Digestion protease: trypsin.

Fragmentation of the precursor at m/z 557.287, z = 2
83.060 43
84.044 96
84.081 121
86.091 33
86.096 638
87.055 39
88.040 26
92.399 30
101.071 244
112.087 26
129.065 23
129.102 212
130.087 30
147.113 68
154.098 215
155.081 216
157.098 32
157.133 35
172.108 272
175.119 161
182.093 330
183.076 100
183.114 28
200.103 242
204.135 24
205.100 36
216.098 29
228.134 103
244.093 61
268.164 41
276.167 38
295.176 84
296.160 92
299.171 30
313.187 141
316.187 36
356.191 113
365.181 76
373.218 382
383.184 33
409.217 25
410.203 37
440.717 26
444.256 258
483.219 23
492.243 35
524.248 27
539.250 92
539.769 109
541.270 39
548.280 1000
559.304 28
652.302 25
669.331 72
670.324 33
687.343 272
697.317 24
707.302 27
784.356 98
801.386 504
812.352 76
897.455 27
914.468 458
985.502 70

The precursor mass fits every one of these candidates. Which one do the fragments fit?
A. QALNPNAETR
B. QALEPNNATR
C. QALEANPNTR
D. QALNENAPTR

D fits best.

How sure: 0.99
Identified fragments: y1 +R at 175.119 | y2 +T at 276.167 | y3 +P at 373.218 | y4 +A at 444.256 | y6 +EN at 687.343 | y7 +N at 801.386 | y8 +L at 914.468 | y9 +A at 985.502 | b2 +QA at 200.103 | b3 +L at 313.187 | b6 +NEN at 670.324 | y3-NH3 at 356.191 | y5-NH3 at 541.270 | y6-H2O at 669.331 | y7-NH3 at 784.356 | b2-H2O at 182.093 | b2-NH3 at 183.076 | b3-H2O at 295.176 | b3-NH3 at 296.160 | b4-H2O at 409.217 | b4-NH3 at 410.203 | b5-NH3 at 539.250 | b6-H2O at 652.302 | a1 at 101.071 | a2 at 172.108 | p-H2O++ at 548.280 | internal NE-CO at 216.098 | internal LN at 228.134 | internal NE at 244.093 | internal ALN at 299.171 | imm E-H2O at 84.044 | imm L/I at 86.096 | imm N at 87.055 | imm R-NH3 at 112.087